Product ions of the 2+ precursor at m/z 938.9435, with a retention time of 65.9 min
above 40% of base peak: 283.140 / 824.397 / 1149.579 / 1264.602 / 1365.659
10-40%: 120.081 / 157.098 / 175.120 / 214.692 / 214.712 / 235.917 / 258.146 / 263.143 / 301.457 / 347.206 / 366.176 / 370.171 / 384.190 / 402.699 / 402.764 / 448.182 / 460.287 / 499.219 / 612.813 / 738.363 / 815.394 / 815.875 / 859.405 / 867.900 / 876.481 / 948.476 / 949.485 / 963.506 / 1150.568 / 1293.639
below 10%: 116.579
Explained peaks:
| m/z | ion |
|---|---|
| 175.120 | y1 |
| 347.206 | y3 |
| 460.287 | y4 |
| 876.481 | y8 |
| 963.506 | y9 |
| 1149.579 | y11 |
| 1264.602 | y12 |
| 1365.659 | y13 |
| 824.397 | y16²⁺ |
| 867.900 | y17²⁺ |
| 384.190 | b5 |
| 738.363 | y14-H2O²⁺ |
| 815.394 | y16-H2O²⁺ |
| 815.875 | y16-NH3²⁺ |
| 859.405 | y17-NH3²⁺ |
| 366.176 | b5-H2O |
| 283.140 | internal PGQ |
| 370.171 | internal SPGQ |
| 499.219 | internal PGQTN(+0.98) |
Ranking:
1. AASPGQTN(+0.98)GESSTEVLATR (prob. 0.98)
Formula: C75H125N23O33 | Precursor error: -4.6 ppm | Cleavages seen: 11 of 18 | Precursor neutral mass: 1875.872 Da | Residues the ladder does not order: P4-G5, G9-E10, S12-V15, A17-T18

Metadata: Origin (species): Sus scrofa domesticus. Protease: trypsin. The measurements used Q Exactive HF as the mass spectrometer and HCD for fragmentation.